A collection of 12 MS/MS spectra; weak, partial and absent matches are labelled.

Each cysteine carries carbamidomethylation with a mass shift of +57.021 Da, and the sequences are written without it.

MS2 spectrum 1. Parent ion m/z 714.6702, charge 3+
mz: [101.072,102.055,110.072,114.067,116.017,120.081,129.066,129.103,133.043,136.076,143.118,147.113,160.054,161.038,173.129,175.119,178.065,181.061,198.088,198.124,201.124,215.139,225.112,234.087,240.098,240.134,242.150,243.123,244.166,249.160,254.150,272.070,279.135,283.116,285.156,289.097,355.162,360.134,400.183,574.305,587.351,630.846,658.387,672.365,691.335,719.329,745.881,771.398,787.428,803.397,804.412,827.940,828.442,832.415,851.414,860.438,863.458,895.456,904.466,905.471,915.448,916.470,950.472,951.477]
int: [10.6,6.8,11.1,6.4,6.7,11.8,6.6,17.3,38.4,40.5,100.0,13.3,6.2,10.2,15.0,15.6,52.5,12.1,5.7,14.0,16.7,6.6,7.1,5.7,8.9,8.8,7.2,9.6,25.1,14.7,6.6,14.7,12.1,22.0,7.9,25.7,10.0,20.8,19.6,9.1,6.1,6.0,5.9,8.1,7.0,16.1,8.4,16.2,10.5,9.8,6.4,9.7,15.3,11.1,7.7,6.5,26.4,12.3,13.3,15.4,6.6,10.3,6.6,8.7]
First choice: CQALDM(ox)M(ox)ISRPPGFSPFR
Certainty: 90%
Matched intensity: 18%
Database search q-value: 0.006
Fragment annotation:
| m/z | ion |
|---|---|
| 101.07 | Q immonium |
| 120.08 | F immonium |
| 133.04 | a1 |
| 175.12 | y1 |
| 272.07 | b2-NH3 |
| 289.10 | b2 |
| 360.13 | b3 |
| 574.31 | y10++ |
| 630.85 | y11++ |
| 904.47 | y8 |

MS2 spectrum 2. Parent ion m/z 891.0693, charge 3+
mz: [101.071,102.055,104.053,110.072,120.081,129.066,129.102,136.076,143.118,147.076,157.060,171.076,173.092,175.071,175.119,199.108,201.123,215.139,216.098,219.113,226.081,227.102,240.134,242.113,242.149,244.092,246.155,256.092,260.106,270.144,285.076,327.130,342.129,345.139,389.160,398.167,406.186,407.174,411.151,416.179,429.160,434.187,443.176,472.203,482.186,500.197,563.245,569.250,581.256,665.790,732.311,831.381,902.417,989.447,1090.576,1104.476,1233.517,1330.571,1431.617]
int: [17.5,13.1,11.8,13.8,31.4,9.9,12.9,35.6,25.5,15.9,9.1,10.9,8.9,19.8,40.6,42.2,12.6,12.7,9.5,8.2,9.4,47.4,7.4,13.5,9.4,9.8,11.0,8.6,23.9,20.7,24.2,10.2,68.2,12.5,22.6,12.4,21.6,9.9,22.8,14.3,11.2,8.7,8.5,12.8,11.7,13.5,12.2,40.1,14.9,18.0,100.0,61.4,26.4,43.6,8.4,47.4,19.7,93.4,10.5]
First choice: SSSTAFMQLSSLTPEDSAVYYCAR
Certainty: 99%
Matched intensity: 81%
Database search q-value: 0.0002
Fragment annotation:
| m/z | ion |
|---|---|
| 101.07 | Q immonium |
| 102.06 | E immonium |
| 104.05 | M immonium |
| 120.08 | F immonium |
| 136.08 | Y immonium |
| 147.08 | a2 |
| 157.06 | b2-H2O |
| 173.09 | internal-TA |
| 175.07 | b2 |
| 175.12 | y1 |
| 199.11 | internal-TP |
| 201.12 | internal-LS |
| 215.14 | internal-LT |
| 219.11 | internal-AF |
| 227.10 | internal-PE |
| 242.15 | internal-QL |
| 244.09 | b3-H2O |
| 246.16 | y2 |
| 260.11 | internal-MQ |
| 342.13 | internal-PED |
| 345.14 | b4-H2O |
| 389.16 | y3-NH3 |
| 406.19 | y3 |
| 407.17 | internal-FMQ |
| 416.18 | b5-H2O |
| 429.16 | internal-PEDS |
| 434.19 | b5 |
| 443.18 | internal-TPED |
| 500.20 | internal-PEDSA |
| 563.25 | b6-H2O |
| 569.25 | y4 |
| 581.26 | b6 |
| 665.79 | y11++ |
| 732.31 | y5 |
| 831.38 | y6 |
| 902.42 | y7 |
| 989.45 | y8 |
| 1104.48 | y9 |
| 1233.52 | y10 |
| 1330.57 | y11 |
| 1431.62 | y12 |

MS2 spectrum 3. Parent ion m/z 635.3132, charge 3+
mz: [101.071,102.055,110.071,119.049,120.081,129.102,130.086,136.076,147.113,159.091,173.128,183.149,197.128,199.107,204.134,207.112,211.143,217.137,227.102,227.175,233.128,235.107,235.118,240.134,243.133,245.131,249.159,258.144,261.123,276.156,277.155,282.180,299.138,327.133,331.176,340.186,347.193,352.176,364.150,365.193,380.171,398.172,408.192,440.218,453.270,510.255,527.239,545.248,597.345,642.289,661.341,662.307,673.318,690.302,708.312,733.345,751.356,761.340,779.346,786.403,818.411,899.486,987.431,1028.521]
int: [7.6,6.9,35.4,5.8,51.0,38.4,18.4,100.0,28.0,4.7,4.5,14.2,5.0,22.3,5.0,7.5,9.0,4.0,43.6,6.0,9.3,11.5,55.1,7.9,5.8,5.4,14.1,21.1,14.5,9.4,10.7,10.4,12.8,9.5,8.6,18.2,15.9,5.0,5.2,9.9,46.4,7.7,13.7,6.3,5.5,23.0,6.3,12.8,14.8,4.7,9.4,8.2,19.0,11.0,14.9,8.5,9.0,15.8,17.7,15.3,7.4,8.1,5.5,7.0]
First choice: HPYFYAPELLYYAEK
Certainty: 99%
Matched intensity: 84%
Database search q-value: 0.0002
Source protein: Albumin (Alb, P02770)
Fragment annotation:
| m/z | ion |
|---|---|
| 102.06 | E immonium |
| 110.07 | H immonium |
| 120.08 | F immonium |
| 129.10 | y1-H2O |
| 130.09 | y1-NH3 |
| 136.08 | Y immonium |
| 147.11 | y1 |
| 199.11 | internal-PE-CO |
| 207.11 | internal-YA-CO |
| 227.10 | internal-PE |
| 227.18 | internal-LL |
| 233.13 | internal-PY-CO |
| 235.11 | internal-YA |
| 235.12 | b2 |
| 243.13 | internal-EL |
| 249.16 | internal-LY-CO |
| 258.14 | y2-H2O |
| 261.12 | internal-PY |
| 276.16 | y2 |
| 277.16 | internal-LY |
| 299.14 | internal-YY-CO |
| 327.13 | internal-YY |
| 340.19 | internal-PEL |
| 347.19 | y3 |
| 364.15 | internal-YAE |
| 380.17 | b3-H2O |
| 398.17 | internal-YYA |
| 408.19 | internal-PYF |
| 440.22 | internal-LYY |
| 453.27 | internal-PELL |
| 510.26 | y4 |
| 527.24 | b4-H2O |
| 545.25 | b4 |
| 642.29 | internal-PYFYA |
| 673.32 | y5 |
| 690.30 | b5-H2O |
| 708.31 | b5 |
| 751.36 | a6 |
| 761.34 | b6-H2O |
| 779.35 | b6 |
| 786.40 | y6 |
| 899.49 | y7 |
| 987.43 | b8-H2O |
| 1028.52 | y8 |

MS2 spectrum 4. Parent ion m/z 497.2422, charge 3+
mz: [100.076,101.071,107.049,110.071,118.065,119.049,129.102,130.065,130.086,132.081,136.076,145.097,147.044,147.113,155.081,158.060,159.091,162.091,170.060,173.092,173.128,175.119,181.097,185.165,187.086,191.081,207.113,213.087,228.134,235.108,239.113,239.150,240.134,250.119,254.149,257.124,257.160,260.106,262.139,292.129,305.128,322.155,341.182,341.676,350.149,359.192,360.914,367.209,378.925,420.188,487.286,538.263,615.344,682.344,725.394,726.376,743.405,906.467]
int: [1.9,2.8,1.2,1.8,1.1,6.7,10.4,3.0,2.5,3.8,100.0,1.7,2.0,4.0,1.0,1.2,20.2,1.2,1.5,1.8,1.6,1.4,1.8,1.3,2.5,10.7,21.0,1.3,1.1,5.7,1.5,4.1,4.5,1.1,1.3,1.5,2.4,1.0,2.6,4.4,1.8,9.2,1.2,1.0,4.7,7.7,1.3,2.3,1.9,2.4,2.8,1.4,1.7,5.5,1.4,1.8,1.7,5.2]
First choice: YAYWYQQKPDK
Certainty: 99%
Matched intensity: 74%
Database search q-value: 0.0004
Source protein: Ig-like domain-containing protein (A0ABK0LMJ9)
Fragment annotation:
| m/z | ion |
|---|---|
| 101.07 | Q immonium |
| 129.10 | y1-H2O |
| 130.09 | y1-NH3 |
| 136.08 | Y immonium |
| 147.11 | y1 |
| 159.09 | W immonium |
| 207.11 | a2 |
| 213.09 | internal-PD |
| 235.11 | b2 |
| 257.12 | internal-QQ |
| 257.16 | internal-QK |
| 262.14 | y2 |
| 292.13 | internal-YQ |
| 322.16 | internal-YW-CO |
| 341.18 | y3-H2O |
| 350.15 | internal-YW |
| 359.19 | y3 |
| 420.19 | internal-YQQ |
| 487.29 | y4 |
| 538.26 | y8-NH3++ |
| 615.34 | y5 |
| 725.39 | y6-H2O |
| 726.38 | y6-NH3 |
| 743.41 | y6 |
| 906.47 | y7 |

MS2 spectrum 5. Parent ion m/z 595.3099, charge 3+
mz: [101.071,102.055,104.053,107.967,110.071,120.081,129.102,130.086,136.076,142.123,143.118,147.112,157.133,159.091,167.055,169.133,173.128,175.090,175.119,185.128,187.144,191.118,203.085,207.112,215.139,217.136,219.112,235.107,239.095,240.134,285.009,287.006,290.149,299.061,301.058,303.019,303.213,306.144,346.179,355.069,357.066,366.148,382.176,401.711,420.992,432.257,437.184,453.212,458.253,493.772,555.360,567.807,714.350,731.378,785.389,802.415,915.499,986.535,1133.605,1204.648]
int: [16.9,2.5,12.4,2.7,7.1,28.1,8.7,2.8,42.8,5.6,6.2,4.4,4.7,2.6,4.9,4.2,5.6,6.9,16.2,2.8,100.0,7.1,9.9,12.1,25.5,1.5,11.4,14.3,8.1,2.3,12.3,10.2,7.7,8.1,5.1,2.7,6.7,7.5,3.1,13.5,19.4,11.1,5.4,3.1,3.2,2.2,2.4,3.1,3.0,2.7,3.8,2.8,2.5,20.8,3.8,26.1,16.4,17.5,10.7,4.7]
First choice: TLMAYAFALAGNQEKR
Certainty: 99%
Matched intensity: 76%
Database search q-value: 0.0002
Source protein: Murinoglobulin-1 (Mug1, Q03626)
Fragment annotation:
| m/z | ion |
|---|---|
| 101.07 | Q immonium |
| 102.06 | E immonium |
| 104.05 | M immonium |
| 120.08 | F immonium |
| 136.08 | Y immonium |
| 157.13 | internal-AL-CO |
| 175.09 | internal-MA-CO |
| 175.12 | y1 |
| 185.13 | internal-AL |
| 187.14 | a2 |
| 191.12 | internal-AF-CO |
| 203.09 | internal-MA |
| 207.11 | internal-AY-CO |
| 215.14 | b2 |
| 219.11 | internal-AF |
| 235.11 | internal-AY |
| 290.15 | internal-AFA |
| 303.21 | y2 |
| 306.14 | internal-AYA |
| 346.18 | b3 |
| 366.15 | internal-MAY |
| 382.18 | internal-YAF |
| 401.71 | y7++ |
| 432.26 | y3 |
| 437.18 | internal-MAYA |
| 453.21 | internal-AYAF |
| 458.25 | y8++ |
| 493.77 | y9++ |
| 714.35 | y6-NH3 |
| 731.38 | y6 |
| 785.39 | y14++ |
| 802.42 | y7 |
| 915.50 | y8 |
| 986.54 | y9 |
| 1133.61 | y10 |
| 1204.65 | y11 |

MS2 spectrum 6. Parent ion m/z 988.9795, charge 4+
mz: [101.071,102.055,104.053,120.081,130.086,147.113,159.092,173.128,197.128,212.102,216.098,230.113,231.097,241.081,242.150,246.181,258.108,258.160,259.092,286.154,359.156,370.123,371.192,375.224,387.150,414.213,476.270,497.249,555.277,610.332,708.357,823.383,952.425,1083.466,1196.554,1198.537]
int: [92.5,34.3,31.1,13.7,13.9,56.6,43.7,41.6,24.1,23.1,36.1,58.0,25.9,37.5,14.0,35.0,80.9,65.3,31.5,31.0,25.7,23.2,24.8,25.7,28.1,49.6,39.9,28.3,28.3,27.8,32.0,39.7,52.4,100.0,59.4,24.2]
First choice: WVQTLSDQVQEELQSSQVTQELTVLMEDTMTEVK
Certainty: 90%
Matched intensity: 89%
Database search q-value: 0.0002
Fragment annotation:
| m/z | ion |
|---|---|
| 101.07 | Q immonium |
| 102.06 | E immonium |
| 104.05 | M immonium |
| 130.09 | y1-NH3 |
| 147.11 | y1 |
| 159.09 | W immonium |
| 212.10 | internal-QT-H2O |
| 216.10 | internal-QS |
| 230.11 | internal-QT |
| 231.10 | internal-TE |
| 241.08 | internal-EE-H2O |
| 242.15 | internal-LQ |
| 246.18 | y2 |
| 258.11 | internal-QE |
| 258.16 | a2 |
| 259.09 | internal-EE |
| 286.15 | b2 |
| 359.16 | internal-TQE |
| 371.19 | internal-ELQ |
| 375.22 | y3 |
| 387.15 | internal-QEE |
| 414.21 | b3 |
| 476.27 | y4 |
| 497.25 | b4-H2O |
| 610.33 | b5-H2O |
| 708.36 | y6 |
| 823.38 | y7 |
| 952.43 | y8 |
| 1083.47 | y9 |
| 1196.55 | y10 |

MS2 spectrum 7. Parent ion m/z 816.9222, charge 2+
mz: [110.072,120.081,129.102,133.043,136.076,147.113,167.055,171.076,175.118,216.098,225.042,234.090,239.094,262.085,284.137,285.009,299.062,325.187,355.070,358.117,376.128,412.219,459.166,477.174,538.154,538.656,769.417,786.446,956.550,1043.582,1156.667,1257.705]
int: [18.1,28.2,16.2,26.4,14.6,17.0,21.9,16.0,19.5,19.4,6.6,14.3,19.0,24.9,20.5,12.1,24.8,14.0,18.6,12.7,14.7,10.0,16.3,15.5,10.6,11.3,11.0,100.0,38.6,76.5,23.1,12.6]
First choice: CTNTLSGIPLNSISR
Certainty: 99%
Matched intensity: 64%
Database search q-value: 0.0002
Source protein: CXC chemokine RTCK1 (Ppbp, A6KKE5)
Fragment annotation:
| m/z | ion |
|---|---|
| 133.04 | a1 |
| 175.12 | y1 |
| 216.10 | internal-TN |
| 234.09 | a2 |
| 262.09 | b2 |
| 325.19 | internal-PLN |
| 358.12 | b3-H2O |
| 376.13 | b3 |
| 412.22 | internal-PLNS |
| 459.17 | b4-H2O |
| 477.17 | b4 |
| 769.42 | y7-NH3 |
| 786.45 | y7 |
| 956.55 | y9 |
| 1043.58 | y10 |
| 1156.67 | y11 |
| 1257.71 | y12 |

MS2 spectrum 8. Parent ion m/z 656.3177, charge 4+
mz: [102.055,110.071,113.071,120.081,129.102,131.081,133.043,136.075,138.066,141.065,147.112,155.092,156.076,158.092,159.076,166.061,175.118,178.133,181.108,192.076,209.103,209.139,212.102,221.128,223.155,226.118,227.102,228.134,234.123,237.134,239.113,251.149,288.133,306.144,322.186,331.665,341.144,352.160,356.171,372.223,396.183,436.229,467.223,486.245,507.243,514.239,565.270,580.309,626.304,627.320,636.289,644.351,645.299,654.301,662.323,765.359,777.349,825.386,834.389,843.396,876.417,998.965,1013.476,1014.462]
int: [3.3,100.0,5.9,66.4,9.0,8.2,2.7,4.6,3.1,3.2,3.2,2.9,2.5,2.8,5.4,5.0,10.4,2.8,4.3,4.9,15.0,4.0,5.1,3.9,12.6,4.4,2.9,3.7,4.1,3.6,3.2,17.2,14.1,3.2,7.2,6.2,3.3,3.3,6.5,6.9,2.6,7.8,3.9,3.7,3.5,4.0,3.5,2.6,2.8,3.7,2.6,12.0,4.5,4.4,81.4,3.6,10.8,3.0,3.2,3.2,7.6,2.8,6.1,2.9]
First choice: GTFAHLSELHCDKLHVDPENFR
Certainty: 99%
Matched intensity: 80%
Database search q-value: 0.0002
Fragment annotation:
| m/z | ion |
|---|---|
| 102.06 | E immonium |
| 110.07 | H immonium |
| 120.08 | F immonium |
| 131.08 | a2 |
| 133.04 | C(cam) immonium |
| 141.07 | b2-H2O |
| 158.09 | y1-NH3 |
| 159.08 | b2 |
| 175.12 | y1 |
| 181.11 | internal-AH-CO |
| 209.10 | internal-AH |
| 209.14 | internal-HV-CO |
| 223.16 | internal-HL-CO |
| 227.10 | internal-PE |
| 237.13 | internal-HV |
| 251.15 | internal-HL |
| 288.13 | b3-H2O |
| 306.14 | b3 |
| 322.19 | y2 |
| 331.67 | y5++ |
| 341.14 | internal-PEN |
| 352.16 | internal-HVD |
| 356.17 | internal-FAH |
| 436.23 | y3 |
| 467.22 | internal-HLSE |
| 486.25 | a5 |
| 507.24 | y8++ |
| 514.24 | b5 |
| 565.27 | y4 |
| 627.32 | b6 |
| 645.30 | y5-NH3 |
| 662.32 | y5 |
| 765.36 | y12++ |
| 777.35 | y6 |
| 825.39 | b8-H2O |
| 843.40 | b8 |
| 876.42 | y7 |
| 1013.48 | y8 |

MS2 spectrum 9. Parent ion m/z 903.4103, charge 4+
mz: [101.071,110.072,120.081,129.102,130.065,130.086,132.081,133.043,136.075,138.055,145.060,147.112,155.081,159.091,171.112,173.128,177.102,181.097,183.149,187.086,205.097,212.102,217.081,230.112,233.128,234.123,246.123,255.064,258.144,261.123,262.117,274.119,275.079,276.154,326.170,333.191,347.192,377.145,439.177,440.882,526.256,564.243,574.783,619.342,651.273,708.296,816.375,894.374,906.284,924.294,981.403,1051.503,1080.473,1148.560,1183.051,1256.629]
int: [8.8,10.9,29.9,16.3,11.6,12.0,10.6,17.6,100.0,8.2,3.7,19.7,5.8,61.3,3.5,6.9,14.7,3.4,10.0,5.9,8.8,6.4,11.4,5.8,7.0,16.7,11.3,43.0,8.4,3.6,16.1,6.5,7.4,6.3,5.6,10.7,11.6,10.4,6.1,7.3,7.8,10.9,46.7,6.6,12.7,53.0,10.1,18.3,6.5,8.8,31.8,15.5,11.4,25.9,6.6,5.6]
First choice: TDSCSGDSGGPLICNIDGRPTLSGIVSWGSGCAEK
Certainty: 90%
Matched intensity: 39%
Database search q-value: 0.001
Source protein: Urokinase-type plasminogen activator (Plau, P29598)
Fragment annotation:
| m/z | ion |
|---|---|
| 129.10 | y1-H2O |
| 130.09 | y1-NH3 |
| 133.04 | C(cam) immonium |
| 147.11 | y1 |
| 159.09 | W immonium |
| 212.10 | internal-GGP |
| 217.08 | b2 |
| 258.14 | y2-H2O |
| 276.15 | y2 |
| 347.19 | y3 |
| 439.18 | y8-NH3++ |
| 564.24 | y5 |
| 651.27 | y6 |
| 708.30 | y7 |
| 894.37 | y8 |
| 906.28 | b10-H2O |
| 924.29 | b10 |
| 981.40 | y9 |
| 1080.47 | y10 |

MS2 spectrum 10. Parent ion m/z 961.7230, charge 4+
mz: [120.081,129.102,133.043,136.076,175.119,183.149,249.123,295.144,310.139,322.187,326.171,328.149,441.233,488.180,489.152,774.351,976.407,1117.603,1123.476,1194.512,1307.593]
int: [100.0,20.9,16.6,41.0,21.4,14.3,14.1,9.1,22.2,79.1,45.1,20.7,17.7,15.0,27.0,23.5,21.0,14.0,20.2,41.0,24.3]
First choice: GKYVVLFFYPLDFTFVCPTEIIAFSDHAEDFR
Certainty: 90%
Matched intensity: 90%
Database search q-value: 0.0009
Fragment annotation:
| m/z | ion |
|---|---|
| 120.08 | F immonium |
| 133.04 | C(cam) immonium |
| 136.08 | Y immonium |
| 175.12 | y1 |
| 249.12 | internal-FT |
| 295.14 | internal-FF |
| 310.14 | internal-PTE-H2O |
| 322.19 | y2 |
| 326.17 | internal-PLD |
| 328.15 | internal-PTE |
| 441.23 | internal-PTEI |
| 488.18 | internal-CPTE |
| 774.35 | y6 |
| 976.41 | y8 |
| 1117.60 | b9 |
| 1123.48 | y9 |
| 1194.51 | y10 |
| 1307.59 | y11 |

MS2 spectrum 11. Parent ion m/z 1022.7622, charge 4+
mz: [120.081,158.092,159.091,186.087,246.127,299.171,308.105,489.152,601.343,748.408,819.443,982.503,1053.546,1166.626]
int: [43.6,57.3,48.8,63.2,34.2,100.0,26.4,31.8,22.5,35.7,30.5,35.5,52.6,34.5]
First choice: NALFCLETAWASISNSQESHVYTKALLAYAFALAGNR
Certainty: 60%
Fragment annotation:
| m/z | ion |
|---|---|
| 120.08 | F immonium |
| 158.09 | a2 |
| 159.09 | W immonium |
| 186.09 | b2 |
| 299.17 | b3 |
| 308.11 | internal-FC |
| 601.34 | y6 |
| 748.41 | y7 |
| 819.44 | y8 |
| 982.50 | y9 |
| 1053.55 | y10 |
| 1166.63 | y11 |

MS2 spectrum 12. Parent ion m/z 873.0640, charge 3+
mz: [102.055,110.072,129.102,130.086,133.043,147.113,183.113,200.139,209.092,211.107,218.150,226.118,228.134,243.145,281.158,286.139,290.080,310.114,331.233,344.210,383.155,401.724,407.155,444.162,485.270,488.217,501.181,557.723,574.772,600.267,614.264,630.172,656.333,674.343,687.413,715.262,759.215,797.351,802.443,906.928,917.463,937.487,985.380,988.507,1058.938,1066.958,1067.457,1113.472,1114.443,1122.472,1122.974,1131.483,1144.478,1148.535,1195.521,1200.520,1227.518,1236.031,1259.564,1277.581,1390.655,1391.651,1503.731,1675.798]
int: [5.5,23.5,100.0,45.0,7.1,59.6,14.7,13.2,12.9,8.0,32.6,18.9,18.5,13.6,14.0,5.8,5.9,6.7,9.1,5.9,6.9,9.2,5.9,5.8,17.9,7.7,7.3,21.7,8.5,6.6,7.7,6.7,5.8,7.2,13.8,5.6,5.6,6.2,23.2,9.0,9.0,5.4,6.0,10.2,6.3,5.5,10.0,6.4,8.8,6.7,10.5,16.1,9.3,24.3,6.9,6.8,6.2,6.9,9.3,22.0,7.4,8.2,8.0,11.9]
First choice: INKECCHGDLLECADDRAELAK
Certainty: 99%
Matched intensity: 80%
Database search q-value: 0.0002
Source protein: Albumin (Alb, P02770)
Fragment annotation:
| m/z | ion |
|---|---|
| 102.06 | E immonium |
| 110.07 | H immonium |
| 129.10 | y1-H2O |
| 130.09 | y1-NH3 |
| 133.04 | C(cam) immonium |
| 147.11 | y1 |
| 200.14 | a2 |
| 211.11 | b2-NH3 |
| 218.15 | y2 |
| 228.13 | b2 |
| 243.15 | internal-NK |
| 286.14 | internal-GDL |
| 290.08 | internal-EC |
| 310.11 | internal-HGD |
| 331.23 | y3 |
| 344.21 | y6++ |
| 401.72 | y7++ |
| 485.27 | b4 |
| 557.72 | b9++ |
| 574.77 | y10++ |
| 614.26 | b10++ |
| 687.41 | y6 |
| 797.35 | y20+++ |
| 802.44 | y7 |
| 906.93 | y16++ |
| 917.46 | y8 |
| 988.51 | y9 |
| 1066.96 | y18++ |
| 1067.46 | y18++ isotope |
| 1114.44 | b9 |
| 1122.47 | y19-H2O++ |
| 1122.97 | y19-NH3++ |
| 1131.48 | y19++ |
| 1148.54 | y10 |
| 1195.52 | y20++ |
| 1200.52 | b20++ |
| 1227.52 | b10 |
| 1236.03 | b21++ |
| 1259.56 | y11-H2O |
| 1277.58 | y11 |
| 1390.66 | y12 |
| 1391.65 | y12 isotope |
| 1503.73 | y13 |
| 1675.80 | y15 |

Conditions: Sample organism: Rattus norvegicus. Scent marks, urine or clitoral gland extracts diluted in 25 mM ammonium bicarbonate, in-solution trypsin digestion; nanoLC C18 (50 cm) 3-40% acetonitrile gradient, Q Exactive or Q Exactive HF, DDA top-10 HCD, label-free quantification. Digestion protease: trypsin.